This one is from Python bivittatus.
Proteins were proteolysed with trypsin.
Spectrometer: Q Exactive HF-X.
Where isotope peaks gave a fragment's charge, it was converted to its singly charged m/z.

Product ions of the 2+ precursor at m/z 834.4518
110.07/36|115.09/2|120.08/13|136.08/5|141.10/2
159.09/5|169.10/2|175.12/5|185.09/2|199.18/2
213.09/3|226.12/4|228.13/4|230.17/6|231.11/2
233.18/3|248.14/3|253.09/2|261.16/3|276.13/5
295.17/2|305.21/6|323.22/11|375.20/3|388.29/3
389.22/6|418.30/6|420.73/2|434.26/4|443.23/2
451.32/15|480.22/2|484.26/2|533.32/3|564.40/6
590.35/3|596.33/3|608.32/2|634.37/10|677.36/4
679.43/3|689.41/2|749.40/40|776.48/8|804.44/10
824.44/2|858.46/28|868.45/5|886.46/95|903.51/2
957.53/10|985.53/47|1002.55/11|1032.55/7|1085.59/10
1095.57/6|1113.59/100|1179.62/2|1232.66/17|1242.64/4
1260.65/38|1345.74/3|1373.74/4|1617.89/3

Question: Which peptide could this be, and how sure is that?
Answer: [TMTpro]-LTDDHVQFLIY
Confidence in the match: 0.99

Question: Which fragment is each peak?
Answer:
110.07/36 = imm. H|115.09/2 = ?|120.08/13 = imm. F|136.08/5 = imm. Y|141.10/2 = ?
159.09/5 = ?|169.10/2 = ?|175.12/5 = ?|185.09/2 = ?|199.18/2 = ?
213.09/3 = ?|226.12/4 = ?|228.13/4 = internal VQ|230.17/6 = ?|231.11/2 = ?
233.18/3 = ?|248.14/3 = internal QF-CO|253.09/2 = internal DH|261.16/3 = internal FL|276.13/5 = internal QF
295.17/2 = y2|305.21/6 = whole tag|323.22/11 = ?|375.20/3 = internal VQF|388.29/3 = ?
389.22/6 = internal QFL|418.30/6 = b1|420.73/2 = ?|434.26/4 = ?|443.23/2 = ?
451.32/15 = ?|480.22/2 = internal DHVQ|484.26/2 = b6-H2O(2+)|533.32/3 = ?|564.40/6 = ?
590.35/3 = ?|596.33/3 = ?|608.32/2 = ?|634.37/10 = b3|677.36/4 = ?
679.43/3 = ?|689.41/2 = ?|749.40/40 = b4|776.48/8 = ?|804.44/10 = ?
824.44/2 = ?|858.46/28 = a5|868.45/5 = b5-H2O|886.46/95 = b5|903.51/2 = ?
957.53/10 = a6|985.53/47 = b6|1002.55/11 = ?|1032.55/7 = ?|1085.59/10 = a7
1095.57/6 = b7-H2O|1113.59/100 = b7|1179.62/2 = ?|1232.66/17 = a8|1242.64/4 = b8-H2O
1260.65/38 = b8|1345.74/3 = a9|1373.74/4 = b9|1617.89/3 = ?